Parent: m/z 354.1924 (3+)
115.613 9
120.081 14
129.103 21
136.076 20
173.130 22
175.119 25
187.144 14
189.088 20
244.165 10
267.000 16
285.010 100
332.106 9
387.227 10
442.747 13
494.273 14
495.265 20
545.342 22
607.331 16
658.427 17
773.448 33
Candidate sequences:
- ASEDLEKLR (firm)
Theoretical neutral mass: 1059.5560 Da
Precursor mass error: -0.6 ppm
Matched intensity: 35%
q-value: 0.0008
Protein: Histone acetyltransferase KAT7 (Kat7, Q5SVQ0)
Taxon: Mus musculus
Neutral mass: 1059.555 Da
Peak labels:
115.613 9 n/a
120.081 14 n/a
129.103 21 n/a
136.076 20 n/a
173.130 22 n/a
175.119 25 y1
187.144 14 n/a
189.088 20 n/a
244.165 10 n/a
267.000 16 n/a
285.010 100 n/a
332.106 9 SED internal
387.227 10 y6^2
442.747 13 y7-18^2
494.273 14 n/a
495.265 20 y8^2
545.342 22 y4
607.331 16 n/a
658.427 17 y5
773.448 33 y6

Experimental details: In terms of species, the sample is from Mus musculus. Enzyme used for proteolysis: trypsin. Instrument: Orbitrap Exploris 480 (fragmentation by HCD).